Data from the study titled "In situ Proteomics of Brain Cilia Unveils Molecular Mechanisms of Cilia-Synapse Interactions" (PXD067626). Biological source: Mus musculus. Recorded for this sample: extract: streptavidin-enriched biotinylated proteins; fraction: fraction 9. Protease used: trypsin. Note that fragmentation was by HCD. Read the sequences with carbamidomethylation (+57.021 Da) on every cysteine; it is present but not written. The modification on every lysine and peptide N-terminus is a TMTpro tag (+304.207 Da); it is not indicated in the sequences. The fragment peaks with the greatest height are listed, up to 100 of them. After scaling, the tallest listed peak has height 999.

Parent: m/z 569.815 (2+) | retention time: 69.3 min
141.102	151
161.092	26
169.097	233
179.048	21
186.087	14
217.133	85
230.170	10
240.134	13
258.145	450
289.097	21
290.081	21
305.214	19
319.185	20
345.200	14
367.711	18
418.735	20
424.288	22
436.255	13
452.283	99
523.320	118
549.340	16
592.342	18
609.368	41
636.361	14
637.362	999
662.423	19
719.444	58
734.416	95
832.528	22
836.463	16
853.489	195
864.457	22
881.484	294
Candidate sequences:
#1 FANPFPAA | 0.99
Molecular formula: C49[13C]7H80N10[15N]2O13
Calculated monoisotopic mass: 1137.6143 Da
Matched intensity: 87%
Cleavages seen: 6 of 7
Protein match: Propionyl-CoA carboxylase beta chain, mitochondrial (Pccb, Q99MN9)
Cleavage: one end was not made by the enzyme
Explained peaks: 141.102 internal-PA-CO, 161.092 y2, 169.097 internal-PA, 186.087 internal-AN, 240.134 y3-H2O, 258.145 y3, 305.214 cleaved tag, 424.288 a1, 452.283 b1, 523.320 b2, 609.368 a3, 637.362 b3, 734.416 b4, 853.489 a5, 864.457 b5-NH3, 881.484 b5